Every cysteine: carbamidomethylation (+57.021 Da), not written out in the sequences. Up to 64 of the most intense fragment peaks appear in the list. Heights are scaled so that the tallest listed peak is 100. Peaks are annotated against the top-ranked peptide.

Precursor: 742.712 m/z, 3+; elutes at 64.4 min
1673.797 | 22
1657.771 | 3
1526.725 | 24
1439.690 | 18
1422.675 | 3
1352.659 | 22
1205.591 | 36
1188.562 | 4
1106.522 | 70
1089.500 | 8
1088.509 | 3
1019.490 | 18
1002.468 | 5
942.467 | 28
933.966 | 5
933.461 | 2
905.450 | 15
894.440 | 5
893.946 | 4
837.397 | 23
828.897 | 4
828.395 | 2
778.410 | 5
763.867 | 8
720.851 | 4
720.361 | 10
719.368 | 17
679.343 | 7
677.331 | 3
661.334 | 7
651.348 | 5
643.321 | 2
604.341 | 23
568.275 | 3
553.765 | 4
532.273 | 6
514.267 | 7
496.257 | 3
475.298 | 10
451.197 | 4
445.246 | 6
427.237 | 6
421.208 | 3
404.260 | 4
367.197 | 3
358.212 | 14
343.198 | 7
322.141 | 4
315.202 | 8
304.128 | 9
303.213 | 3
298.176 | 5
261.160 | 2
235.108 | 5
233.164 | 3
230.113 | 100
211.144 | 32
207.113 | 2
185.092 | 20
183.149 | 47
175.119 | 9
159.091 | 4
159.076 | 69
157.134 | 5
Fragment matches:
y1 175.119
y2 303.213
y3 404.260
y4 475.298
y5 604.341
y6 719.368
y7 905.450
y8 1019.490
y9 1106.522
y9++ 553.765
y10 1205.591
y11 1352.659
y12 1439.690
y13 1526.725
y13++ 763.867
y14 1673.797
y14++ 837.397
y15++ 893.946
y16++ 942.467
b2 159.076
b3 230.113
b4 343.198
y8-NH3 1002.468
y9-H2O 1088.509
y9-NH3 1089.500
y10-NH3 1188.562
y12-NH3 1422.675
y14-H2O++ 828.395
y16-H2O++ 933.461
a4 315.202
int. LP-CO 183.149
int. FS-CO 207.113
int. LP 211.144
int. IF-CO 233.164
int. FS 235.108
int. IF 261.160
int. FSS-H2O 304.128
int. FSS 322.141
int. PIF 358.212
int. SSFV 421.208
int. PIFS 445.246
int. PIFSS 532.273
int. PIFSSF 679.343
W immonium 159.091
y14-H2O++ isotope 828.897
y15++ isotope 894.440
y16-H2O++ isotope 933.966
Suggested sequence: SAALPIFSSFVSNWDEATKR (almost certain)
Chemical formula: C101H152N26O31; Matched intensity: 89%; Measured neutral mass: 2225.114 Da

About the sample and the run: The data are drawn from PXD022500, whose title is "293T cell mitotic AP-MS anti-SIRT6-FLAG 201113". The sample was prepared from Homo sapiens. Sample conditions: strain: HEK293T; material: cells; treatment: paclitaxel (mitotic arrest); time: mitosis; medium: DMEM with 10% fetal bovine serum; extract: anti-FLAG immunoprecipitation, in-gel digest. Proteins were cut into peptides with trypsin. For these measurements the instrument was Q Exactive HF and fragmentation was done by HCD.